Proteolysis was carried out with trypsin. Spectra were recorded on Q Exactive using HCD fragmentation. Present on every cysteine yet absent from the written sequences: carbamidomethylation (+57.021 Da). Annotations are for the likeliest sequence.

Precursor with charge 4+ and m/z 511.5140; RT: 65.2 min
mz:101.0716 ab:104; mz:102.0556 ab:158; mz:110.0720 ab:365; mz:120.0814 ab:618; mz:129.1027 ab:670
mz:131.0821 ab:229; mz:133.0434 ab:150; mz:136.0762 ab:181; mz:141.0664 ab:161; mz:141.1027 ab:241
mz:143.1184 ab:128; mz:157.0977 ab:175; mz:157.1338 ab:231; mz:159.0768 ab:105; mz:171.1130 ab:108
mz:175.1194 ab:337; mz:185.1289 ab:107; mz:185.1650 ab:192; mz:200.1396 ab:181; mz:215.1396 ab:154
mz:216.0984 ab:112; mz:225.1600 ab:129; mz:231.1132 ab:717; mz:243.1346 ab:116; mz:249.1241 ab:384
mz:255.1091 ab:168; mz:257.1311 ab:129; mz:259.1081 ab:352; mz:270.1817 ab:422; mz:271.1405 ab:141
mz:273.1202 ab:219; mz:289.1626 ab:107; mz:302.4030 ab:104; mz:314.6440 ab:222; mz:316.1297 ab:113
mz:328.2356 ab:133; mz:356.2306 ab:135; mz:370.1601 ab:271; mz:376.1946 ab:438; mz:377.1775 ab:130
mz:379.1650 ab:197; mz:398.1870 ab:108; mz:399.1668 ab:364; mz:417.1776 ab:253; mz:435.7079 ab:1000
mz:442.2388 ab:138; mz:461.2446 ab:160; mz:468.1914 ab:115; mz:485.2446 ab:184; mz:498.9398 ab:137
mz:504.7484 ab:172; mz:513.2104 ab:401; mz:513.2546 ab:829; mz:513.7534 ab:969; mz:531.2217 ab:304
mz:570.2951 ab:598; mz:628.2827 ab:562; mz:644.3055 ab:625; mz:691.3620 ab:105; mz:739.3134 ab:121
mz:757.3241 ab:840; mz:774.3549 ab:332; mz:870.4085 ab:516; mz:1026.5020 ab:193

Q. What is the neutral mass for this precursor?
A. 2042.027 Da, from (m/z − 1.00728) × 4.

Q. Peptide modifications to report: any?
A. Yes, as follows: a diglycine remnant of ubiquitin on K7.

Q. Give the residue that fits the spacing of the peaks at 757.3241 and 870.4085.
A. The gap comes to 113.0844. The residue that fits is leucine or isoleucine (L/I), residue mass 113.0841.

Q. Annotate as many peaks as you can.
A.
175.1194 → y1
289.1626 → y2
376.1946 → y3
513.2546 → y4
257.1311 → y4++
628.2827 → y5
314.6440 → y5++
757.3241 → y6
379.1650 → y6++
870.4085 → y7
435.7079 → y7++
485.2446 → y8++
1026.5020 → y9
513.7534 → y9++
570.2951 → y10++
691.3620 → y11++
461.2446 → y11+++
498.9398 → y12+++
739.3134 → y6-H2O
370.1601 → y6-H2O++
504.7484 → y9-H2O++
259.1081 → b2-H2O
316.1297 → b3-H2O
417.1776 → b4-H2O
531.2217 → b5-H2O
644.3055 → b6-H2O
102.0556 → a1
249.1241 → a2
129.1027 → int GV-CO
131.0821 → int GT-CO
141.0664 → int GT-H2O
143.1184 → int LG-CO
157.0977 → int GV
159.0768 → int GT
171.1130 → int LG
215.1396 → int IE-CO
216.0984 → int TN
243.1346 → int IE
255.1091 → int GTN-H2O
270.1817 → int LGV
273.1202 → int GTN
328.2356 → int IK(gg)-CO
356.2306 → int IK(gg)
110.0720 → imm. H
120.0814 → imm. F

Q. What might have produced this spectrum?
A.
1. EFGTNIK(gg)LGVIEDHSNR, probability 99%

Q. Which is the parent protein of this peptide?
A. Putative endoplasmin-like protein (HSP90B2P, Q58FF3), residues 144 to 160 (not unique: other genes encoding it, 1).